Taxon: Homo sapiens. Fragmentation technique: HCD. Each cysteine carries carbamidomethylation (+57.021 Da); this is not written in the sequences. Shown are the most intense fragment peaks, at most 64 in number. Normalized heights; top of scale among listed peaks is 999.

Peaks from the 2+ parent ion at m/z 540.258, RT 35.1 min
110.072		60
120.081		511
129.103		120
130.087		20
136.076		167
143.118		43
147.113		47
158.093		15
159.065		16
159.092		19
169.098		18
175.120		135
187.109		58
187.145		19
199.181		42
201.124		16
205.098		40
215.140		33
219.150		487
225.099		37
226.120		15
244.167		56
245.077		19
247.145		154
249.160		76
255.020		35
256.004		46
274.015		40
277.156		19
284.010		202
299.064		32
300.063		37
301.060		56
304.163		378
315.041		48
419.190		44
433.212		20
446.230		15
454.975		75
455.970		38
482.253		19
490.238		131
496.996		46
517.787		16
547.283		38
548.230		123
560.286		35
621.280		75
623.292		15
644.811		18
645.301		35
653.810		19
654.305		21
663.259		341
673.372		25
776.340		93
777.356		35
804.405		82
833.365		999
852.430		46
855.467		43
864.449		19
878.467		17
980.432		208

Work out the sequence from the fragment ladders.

The precursor at m/z 540.258 with charge 2+ has a neutral mass of 1078.501 Da.

The y ladder begins at 19.018 (water plus a proton) and is read from the C-terminus:
y1 175.120: +156.102 = R
y3 419.190: +244.070 = tentatively D + E, or M(+15.99) + P, order unknown
y4 548.230: +129.040 = E
y5 663.259: +115.029 = D
y7 833.365: +170.106 = tentatively A + V, or G + L/I, order unknown
y8 980.432: +147.067 = F
Whole peptide (MH+) minus the last y ion: 99.08 = V

Series: b; read from: N-terminus; start: a proton (1.007):
b2 247.145: +246.138 = tentatively F + V, order unknown
b3 304.163: +57.018 = G
b? 776.340: +472.177 = unidentified residues
From the final b ion to the whole peptide (MH+ minus water): 285.16 = tentatively E + R, or V + W, order unknown

The complement of y 663.259 lies 113.09 from b 304.163: L/I
The complement of y 419.190 lies 115.01 from b 776.340: D
The complement of y 175.120 lies 129.06 from b 776.340: E

The matched peptide is VFGIDEDER, calculated mass 1078.493 Da. Note that the steps do not separate L from I.

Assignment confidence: firm, 99%
Assignments:
- y7+, 833.365
- imm. F, 120.081
- a2+, 219.150
- b3+, 304.163
- y5+, 663.259
- y8+, 980.432
- b2+, 247.145
- y1+, 175.120
- y4+, 548.230
- b7+, 776.340
- y3+, 419.190
- FG internal, 205.098
- FGID internal, 433.212
- DE internal, 245.077
- y1-NH3+, 158.093